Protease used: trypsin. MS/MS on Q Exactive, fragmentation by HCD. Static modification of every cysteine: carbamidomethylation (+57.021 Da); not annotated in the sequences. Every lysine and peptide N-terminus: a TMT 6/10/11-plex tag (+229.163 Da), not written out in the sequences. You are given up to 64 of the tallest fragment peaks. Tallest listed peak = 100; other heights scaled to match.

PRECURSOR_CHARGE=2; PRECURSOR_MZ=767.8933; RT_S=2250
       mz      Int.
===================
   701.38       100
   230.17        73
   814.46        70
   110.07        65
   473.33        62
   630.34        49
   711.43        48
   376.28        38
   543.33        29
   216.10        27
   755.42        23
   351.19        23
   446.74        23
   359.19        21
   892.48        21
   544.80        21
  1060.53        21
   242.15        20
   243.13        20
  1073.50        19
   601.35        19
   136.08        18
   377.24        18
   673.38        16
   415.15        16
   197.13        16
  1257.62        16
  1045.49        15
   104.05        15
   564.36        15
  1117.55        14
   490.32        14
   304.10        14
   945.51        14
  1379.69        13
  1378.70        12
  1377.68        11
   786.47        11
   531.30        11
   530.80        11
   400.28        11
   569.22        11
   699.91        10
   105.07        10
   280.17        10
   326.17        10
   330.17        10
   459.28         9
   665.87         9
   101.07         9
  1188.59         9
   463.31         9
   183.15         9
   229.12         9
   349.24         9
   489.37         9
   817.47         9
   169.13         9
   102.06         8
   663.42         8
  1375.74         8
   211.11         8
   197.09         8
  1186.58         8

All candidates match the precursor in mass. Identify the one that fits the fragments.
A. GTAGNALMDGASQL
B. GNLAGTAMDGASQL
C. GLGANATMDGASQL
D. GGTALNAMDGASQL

Option A: GTAGNALMDGASQL. The b and y ion matches total 8 for A, 5 for B, 6 for C and 5 for D.

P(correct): 0.99
Peaks accounted for: 459.28 b3 | 630.34 b5 | 701.38 b6 | 814.46 b7 | 945.51 b8 | 1060.53 b9 | 1117.55 b10 | 1188.59 b11 | 242.15 y2-18 | 243.13 y2-17 | 330.17 y3-17 | 1257.62 b12-18 | 673.38 a6 | 786.47 a7 | 216.10 int. GAS | 304.10 int. MDG | 101.07 imm(Q) | 104.05 imm(M) | 230.17 whole tag